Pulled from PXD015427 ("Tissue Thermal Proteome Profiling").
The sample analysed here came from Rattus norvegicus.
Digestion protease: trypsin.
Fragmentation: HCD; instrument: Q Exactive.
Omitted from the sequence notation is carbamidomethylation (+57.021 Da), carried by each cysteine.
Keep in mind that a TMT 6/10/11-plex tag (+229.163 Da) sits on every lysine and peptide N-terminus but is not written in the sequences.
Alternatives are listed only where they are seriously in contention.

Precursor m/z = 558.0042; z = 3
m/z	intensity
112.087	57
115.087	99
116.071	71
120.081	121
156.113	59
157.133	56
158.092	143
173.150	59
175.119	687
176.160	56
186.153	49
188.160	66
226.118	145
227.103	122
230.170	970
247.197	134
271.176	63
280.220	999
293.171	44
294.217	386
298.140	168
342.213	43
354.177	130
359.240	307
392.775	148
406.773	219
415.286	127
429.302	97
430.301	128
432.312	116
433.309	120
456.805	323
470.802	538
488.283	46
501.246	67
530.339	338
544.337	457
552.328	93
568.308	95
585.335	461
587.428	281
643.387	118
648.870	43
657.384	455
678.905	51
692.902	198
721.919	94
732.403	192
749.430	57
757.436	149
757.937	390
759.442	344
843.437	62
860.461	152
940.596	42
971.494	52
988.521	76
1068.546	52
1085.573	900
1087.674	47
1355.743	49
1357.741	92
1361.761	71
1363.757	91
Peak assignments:
imm R-NH3	112.09
imm F	120.08
y1-NH3	158.09
y1	175.12
int(PQ)	226.12
int(PE)	227.10
tag ion	230.17
y2-NH3	271.18
y5(2+)	293.17
b1(2+)	294.22
int(PEA)	298.14
y3-NH3	342.21
int(PQQ)	354.18
y3	359.24
b3(2+)	406.77
b4(2+)	470.80
y4	488.28
int(PQQF)	501.25
b5(2+)	544.34
parent-NH3(3+)	552.33
y5-NH3	568.31
y5	585.34
b1	587.43
b7-NH3(2+)	648.87
b7(2+)	657.38
b8(2+)	692.90
y6	732.40
y7-NH3	843.44
y7	860.46
b4	940.60
y8-NH3	971.49
y8	988.52
y9-NH3	1068.55
y9	1085.57
b5	1087.67
Leading candidate: KPQQFPEALR
Confidence in the match: 99%
Alternatives: none in contention
Modifications: only the fixed ones
Matched intensity: 64%
Order not fixed by the main ion series: none